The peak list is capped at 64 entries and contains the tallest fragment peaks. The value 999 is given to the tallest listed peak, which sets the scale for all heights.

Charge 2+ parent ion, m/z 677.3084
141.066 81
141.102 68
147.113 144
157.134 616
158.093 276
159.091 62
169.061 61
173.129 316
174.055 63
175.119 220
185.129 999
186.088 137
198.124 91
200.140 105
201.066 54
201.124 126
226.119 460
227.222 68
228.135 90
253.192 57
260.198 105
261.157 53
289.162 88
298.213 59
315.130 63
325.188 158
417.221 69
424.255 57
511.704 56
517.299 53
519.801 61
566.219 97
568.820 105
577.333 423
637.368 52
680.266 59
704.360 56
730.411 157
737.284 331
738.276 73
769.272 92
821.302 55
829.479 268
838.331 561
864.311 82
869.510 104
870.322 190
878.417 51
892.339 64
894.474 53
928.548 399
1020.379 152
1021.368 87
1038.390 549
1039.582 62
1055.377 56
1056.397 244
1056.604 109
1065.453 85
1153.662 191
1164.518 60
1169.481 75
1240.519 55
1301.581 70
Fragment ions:
ion	m/z
y1	175.119
y2	289.162
y3	417.221
y4	566.219
y5	680.266
y6	737.284
y7	838.331
y8	1056.397
y9	1169.481
y10	1240.519
b2	185.129
b3	298.213
b9	1065.453
y1-NH3	158.093
y7-NH3	821.302
y8-H2O	1038.390
a2	157.134
immonium W	159.091
Candidates, best first:
#1 IAIW[+31.9898]TGNC[+45.9877]QNR (0.40)
Observed mass: 1352.602 Da

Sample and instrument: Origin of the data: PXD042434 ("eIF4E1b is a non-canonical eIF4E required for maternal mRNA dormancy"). The specimen is from Danio rerio. Proteins were cut into peptides with trypsin. The spectra were recorded with HCD fragmentation.